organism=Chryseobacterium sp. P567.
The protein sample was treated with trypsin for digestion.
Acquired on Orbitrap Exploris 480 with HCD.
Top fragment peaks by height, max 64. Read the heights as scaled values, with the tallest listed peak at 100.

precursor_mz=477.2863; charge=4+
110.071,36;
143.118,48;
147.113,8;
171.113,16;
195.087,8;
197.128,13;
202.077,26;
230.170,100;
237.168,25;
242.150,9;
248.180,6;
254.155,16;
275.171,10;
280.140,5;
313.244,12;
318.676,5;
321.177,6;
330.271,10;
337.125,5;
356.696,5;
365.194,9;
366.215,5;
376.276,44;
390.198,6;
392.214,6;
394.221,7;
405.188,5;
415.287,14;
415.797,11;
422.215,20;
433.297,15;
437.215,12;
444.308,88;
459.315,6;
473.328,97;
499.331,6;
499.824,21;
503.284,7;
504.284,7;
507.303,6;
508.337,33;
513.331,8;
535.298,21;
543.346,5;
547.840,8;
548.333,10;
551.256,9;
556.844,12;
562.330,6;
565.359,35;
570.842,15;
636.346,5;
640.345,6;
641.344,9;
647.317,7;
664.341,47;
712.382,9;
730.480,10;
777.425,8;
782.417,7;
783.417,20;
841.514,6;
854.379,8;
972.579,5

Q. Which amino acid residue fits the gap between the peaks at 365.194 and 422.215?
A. The two peaks differ by 57.021; this matches glycine (G), residue mass 57.021.

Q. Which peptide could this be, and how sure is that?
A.
1. LNHGIEINQGK[TMT6plex]PK[TMT6plex]	almost certain

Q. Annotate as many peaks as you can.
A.
110.071,imm(H)
143.118,int. GI-CO
171.113,int. GI
195.087,int. HG
230.170,cleaved tag
237.168,y2++
365.194,b3
376.276,y1
394.221,a4
405.188,b4-NH3
415.287,int. GK[TMT6plex]
415.797,y3++
422.215,b4
437.215,int. HGIE
444.308,y4++
473.328,y2
499.824,y5-NH3++
507.303,a5
508.337,y5++
535.298,b5
543.346,int. QGK[TMT6plex]
556.844,y6-NH3++
565.359,y6++
636.346,a6
647.317,b6-NH3
664.341,b6
777.425,b7